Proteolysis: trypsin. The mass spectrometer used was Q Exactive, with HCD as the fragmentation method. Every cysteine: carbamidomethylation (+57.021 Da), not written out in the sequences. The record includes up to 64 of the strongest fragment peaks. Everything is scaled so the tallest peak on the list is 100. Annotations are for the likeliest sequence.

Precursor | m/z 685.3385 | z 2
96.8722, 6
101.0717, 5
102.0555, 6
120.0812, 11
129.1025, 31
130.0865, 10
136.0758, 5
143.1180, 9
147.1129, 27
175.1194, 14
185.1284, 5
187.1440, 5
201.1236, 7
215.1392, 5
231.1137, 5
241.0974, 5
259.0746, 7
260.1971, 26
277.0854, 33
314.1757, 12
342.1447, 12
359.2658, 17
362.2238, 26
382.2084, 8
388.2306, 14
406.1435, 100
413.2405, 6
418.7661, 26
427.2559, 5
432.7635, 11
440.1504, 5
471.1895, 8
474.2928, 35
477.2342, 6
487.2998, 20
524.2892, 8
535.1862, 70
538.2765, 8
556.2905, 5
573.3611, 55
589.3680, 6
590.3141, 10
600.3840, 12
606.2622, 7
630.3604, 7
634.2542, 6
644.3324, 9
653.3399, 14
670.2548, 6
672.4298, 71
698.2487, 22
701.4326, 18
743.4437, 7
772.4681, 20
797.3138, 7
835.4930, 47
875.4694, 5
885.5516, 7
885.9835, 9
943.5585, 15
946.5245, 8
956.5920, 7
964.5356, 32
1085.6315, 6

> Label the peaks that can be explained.
m/z 147.1129: y1 +K
m/z 260.1971: y2 +L
m/z 359.2658: y3 +V
m/z 474.2928: y4 +D
m/z 573.3611: y5 +V
m/z 672.4298: y6 +V
m/z 835.4930: y7 +Y
m/z 964.5356: y8 +E
m/z 556.2905: y9^2 +M[Oxidation]
m/z 406.1435: b3 +[Gln->pyro-Glu]-QFM[Oxidation]
m/z 535.1862: b4 +E
m/z 698.2487: b5 +Y
m/z 797.3138: b6 +V
m/z 129.1025: y1-H2O
m/z 130.0865: y1-NH3
m/z 946.5245: y8-H2O
m/z 524.2892: y9-CH4SO^2
m/z 241.0974: b2-H2O
m/z 342.1447: b3-CH4SO
m/z 471.1895: b4-CH4SO
m/z 634.2542: b5-CH4SO
m/z 231.1137: a2
m/z 670.2548: a5
m/z 653.3399: precursor-CH4SO^2
m/z 259.0746: int. M[Oxidation]E-H2O
m/z 277.0854: int. M[Oxidation]E
m/z 413.2405: int. VVDV
m/z 427.2559: int. VDVL
m/z 440.1504: int. M[Oxidation]EY
m/z 477.2342: int. YVVD
m/z 101.0717: immonium Q
m/z 102.0555: immonium E
m/z 120.0812: immonium F
m/z 136.0758: immonium Y

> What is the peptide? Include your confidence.
[Gln->pyro-Glu]-QFM[Oxidation]EYVVDVLK - very strong

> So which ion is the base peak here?
m/z: 406.1435 | Ion: b3 | Description: the first 3 residues (QFM), charge 1+

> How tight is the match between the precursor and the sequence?
The calculated value is m/z 685.3390, and the resulting error is -0.8 ppm.

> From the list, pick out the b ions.
b3, b4, b5 and b6.

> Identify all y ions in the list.
y1, y2, y3, y4, y5, y6, y7, y8 and y9.